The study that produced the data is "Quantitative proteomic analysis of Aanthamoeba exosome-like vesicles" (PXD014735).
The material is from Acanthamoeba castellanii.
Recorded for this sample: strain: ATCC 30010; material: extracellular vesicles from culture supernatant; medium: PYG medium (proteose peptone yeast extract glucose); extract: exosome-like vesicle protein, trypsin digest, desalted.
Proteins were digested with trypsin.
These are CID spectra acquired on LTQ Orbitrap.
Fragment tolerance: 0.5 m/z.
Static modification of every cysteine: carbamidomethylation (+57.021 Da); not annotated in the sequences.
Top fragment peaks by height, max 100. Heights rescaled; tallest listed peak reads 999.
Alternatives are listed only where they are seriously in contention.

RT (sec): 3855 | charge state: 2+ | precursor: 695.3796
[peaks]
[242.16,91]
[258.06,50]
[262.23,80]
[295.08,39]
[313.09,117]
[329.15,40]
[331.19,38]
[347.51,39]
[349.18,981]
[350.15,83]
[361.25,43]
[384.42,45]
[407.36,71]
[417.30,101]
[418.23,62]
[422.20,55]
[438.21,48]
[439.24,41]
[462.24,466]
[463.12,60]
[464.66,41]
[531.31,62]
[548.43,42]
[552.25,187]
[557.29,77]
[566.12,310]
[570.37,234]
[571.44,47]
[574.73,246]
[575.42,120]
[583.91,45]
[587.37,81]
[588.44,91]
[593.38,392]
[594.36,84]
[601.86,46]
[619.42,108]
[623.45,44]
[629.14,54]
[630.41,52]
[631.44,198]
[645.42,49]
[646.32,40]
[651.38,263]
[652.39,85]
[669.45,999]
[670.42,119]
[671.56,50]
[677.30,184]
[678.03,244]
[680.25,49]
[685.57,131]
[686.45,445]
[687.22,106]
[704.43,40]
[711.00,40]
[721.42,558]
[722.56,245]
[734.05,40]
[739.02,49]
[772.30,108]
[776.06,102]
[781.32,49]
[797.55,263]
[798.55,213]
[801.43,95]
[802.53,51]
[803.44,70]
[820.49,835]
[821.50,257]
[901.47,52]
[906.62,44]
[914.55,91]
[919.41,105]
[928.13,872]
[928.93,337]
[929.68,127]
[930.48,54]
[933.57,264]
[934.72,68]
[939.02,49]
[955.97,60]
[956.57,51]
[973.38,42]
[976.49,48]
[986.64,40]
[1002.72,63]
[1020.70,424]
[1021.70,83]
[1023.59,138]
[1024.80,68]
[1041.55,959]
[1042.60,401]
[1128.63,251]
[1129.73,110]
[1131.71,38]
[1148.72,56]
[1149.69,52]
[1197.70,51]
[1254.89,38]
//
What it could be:
* GAIQSLVQMLSSR 99%
Mods: none | Formula: C58H104N18O19S | Monoisotopic mass: 1388.7446 Da | Mass error: +0.0 ppm | Intensity explained: 61% | Organism: Acanthamoeba castellanii | Precursor neutral mass: 1388.745 Da | Order taken from the database: G1-A2, S12-R13
What each peak is: 669.45 [b7+], 349.18 [y3+], 1041.55 [b10+], 820.49 [y7+], 721.42 [y6+], 462.24 [y4+], 686.45 [precursor-H2O++], 1020.70 [y9+], 1042.60 [b10+ isotope], 593.38 [y5+], 933.57 [y8+], 651.38 [b7-H2O+], 797.55 [b8+], 821.50 [y7+ isotope], 1128.63 [b11+], 722.56 [y6+ isotope], 570.37 [b6+], 631.44 [y11++], 1023.59 [b10-H2O+], 670.42 [b7+ isotope], 1129.73 [b11+ isotope], 242.16 [b3+], 594.36 [y5+ isotope], 350.15 [y3+ isotope], 1021.70 [y9+ isotope], 262.23 [y2+], 803.44 [y7-NH3+], 934.72 [y8+ isotope], 463.12 [y4+ isotope], 1148.72 [y10+], 1149.69 [y10+ isotope], 1197.70 [b12-H2O+], 571.44 [b6+ isotope], 361.25 [y6++], 704.43 [y6-NH3+], 1131.71 [y10-NH3+], 331.19 [y3-H2O+]